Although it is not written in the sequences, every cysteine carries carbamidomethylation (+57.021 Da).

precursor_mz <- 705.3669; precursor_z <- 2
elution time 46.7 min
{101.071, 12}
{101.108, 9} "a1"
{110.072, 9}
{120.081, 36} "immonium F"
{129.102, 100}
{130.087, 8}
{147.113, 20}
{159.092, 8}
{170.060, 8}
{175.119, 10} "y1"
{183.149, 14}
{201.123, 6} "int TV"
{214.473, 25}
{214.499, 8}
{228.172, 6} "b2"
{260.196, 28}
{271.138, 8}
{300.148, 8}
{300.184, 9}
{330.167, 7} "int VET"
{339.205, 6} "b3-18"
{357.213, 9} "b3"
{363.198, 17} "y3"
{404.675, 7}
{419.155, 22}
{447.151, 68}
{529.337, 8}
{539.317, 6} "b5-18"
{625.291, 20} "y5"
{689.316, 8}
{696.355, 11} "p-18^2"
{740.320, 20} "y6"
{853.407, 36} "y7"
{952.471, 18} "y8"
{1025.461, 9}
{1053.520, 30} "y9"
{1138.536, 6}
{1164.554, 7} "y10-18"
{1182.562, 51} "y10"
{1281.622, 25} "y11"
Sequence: KVETVIDFDTSR (prob. 0.99)
Chemical formula: C61H100N16O22
Share of listed intensity explained: 46%
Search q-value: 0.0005
Source protein: MutS protein homolog 5 (MSH5, Q12175)
Location: 406-417
Observed mass: 1408.719 Da

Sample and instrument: Sample origin: Saccharomyces cerevisiae. Proteolytic enzyme: trypsin. Acquired on Q Exactive HF-X with HCD.